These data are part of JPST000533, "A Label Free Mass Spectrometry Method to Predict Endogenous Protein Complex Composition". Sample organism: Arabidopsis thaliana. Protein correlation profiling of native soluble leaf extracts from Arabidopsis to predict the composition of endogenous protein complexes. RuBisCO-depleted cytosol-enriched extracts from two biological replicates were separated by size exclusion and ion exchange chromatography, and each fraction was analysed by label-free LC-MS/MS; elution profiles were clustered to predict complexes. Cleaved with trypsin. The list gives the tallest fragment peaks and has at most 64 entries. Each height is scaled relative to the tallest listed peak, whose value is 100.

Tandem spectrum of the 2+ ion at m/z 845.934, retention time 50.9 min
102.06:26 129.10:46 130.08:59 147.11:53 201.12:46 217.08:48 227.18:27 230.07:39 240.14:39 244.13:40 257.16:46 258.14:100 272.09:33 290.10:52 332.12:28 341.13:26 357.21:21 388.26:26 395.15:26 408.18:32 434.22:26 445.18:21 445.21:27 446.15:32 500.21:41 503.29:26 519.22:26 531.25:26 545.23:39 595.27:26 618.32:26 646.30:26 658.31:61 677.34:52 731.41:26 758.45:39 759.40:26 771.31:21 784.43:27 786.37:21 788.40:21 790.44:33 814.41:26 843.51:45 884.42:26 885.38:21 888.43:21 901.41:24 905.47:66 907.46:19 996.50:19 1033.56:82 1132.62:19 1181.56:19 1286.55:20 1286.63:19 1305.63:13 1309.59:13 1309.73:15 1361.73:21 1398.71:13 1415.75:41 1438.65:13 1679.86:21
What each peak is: 258.14 = y(2)-17, 1033.56 = y(9), 905.47 = y(8), 658.31 = b(6), 147.11 = y(1), 290.10 = internal-SSD, 677.34 = y(6), 257.16 = y(2)-18, 272.09 = internal-SSD-18, 790.44 = y(7), 446.15 = internal-SEDN, 388.26 = y(3), 503.29 = y(4), 901.41 = b(8), 888.43 = y(8)-17, 1286.55 = b(12)-17, 996.50 = b(9)-18, 1132.62 = y(10)
Proposed peptide: LSEDNVKDLSSDLQK, very high
Mods: none | Monoisotopic mass: 1689.8421 Da | Matched intensity: 37% | Cleavages seen: 8 of 14 | Precursor neutral mass: 1689.853 Da